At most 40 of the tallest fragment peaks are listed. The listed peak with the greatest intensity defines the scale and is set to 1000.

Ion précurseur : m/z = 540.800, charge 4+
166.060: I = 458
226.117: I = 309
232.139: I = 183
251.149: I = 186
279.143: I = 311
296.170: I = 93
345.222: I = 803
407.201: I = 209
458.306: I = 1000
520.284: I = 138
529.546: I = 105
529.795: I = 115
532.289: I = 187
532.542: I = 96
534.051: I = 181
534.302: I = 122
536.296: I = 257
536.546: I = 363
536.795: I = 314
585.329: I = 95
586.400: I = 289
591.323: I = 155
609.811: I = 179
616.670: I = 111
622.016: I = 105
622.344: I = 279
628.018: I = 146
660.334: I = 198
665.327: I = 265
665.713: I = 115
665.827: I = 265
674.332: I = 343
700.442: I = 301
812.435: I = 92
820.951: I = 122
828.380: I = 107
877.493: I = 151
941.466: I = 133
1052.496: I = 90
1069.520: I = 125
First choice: [Formyl]-HLQLAIRNDEELNKLLGR [85%] or none of these [15%]
Chemical formula: C93H158N30O29 | Theoretical neutral mass: 2159.1811 Da | Share of listed intensity explained: 74% | Observed mass: 2159.171 Da | Order not shown by the fragments: I6-E10, G17-R18
Fragment matches: 458.306 [y4], 345.222 [y3], 166.060 [b1], 536.546 [p-NH3++++], 674.332 [b11++], 536.795 [p-NH3++++ iso1], 279.143 [b2], 700.442 [y6], 586.400 [y5], 665.827 [b11-H2O++ iso1], 665.327 [b11-H2O++], 536.296 [p-H2O++++], 407.201 [b3], 251.149 [a2], 232.139 [y2], 609.811 [b10++], 591.323 [b5], 877.493 [y15++], 628.018 [y16+++], 520.284 [b4], 820.951 [y14++], 665.713 [y17+++], 585.329 [y15+++], 812.435 [y14-NH3++]

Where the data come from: The sample was obtained from Mus musculus. Sample conditions: material: neutrophils; treatment: fMLP; bait GST-Rac1-G15A; extract: GST-Rac1-G15A pull-down, high-pH reversed-phase fractions. The digesting enzyme was trypsin. MS2 spectra: HCD, acquired on Orbitrap Fusion Lumos.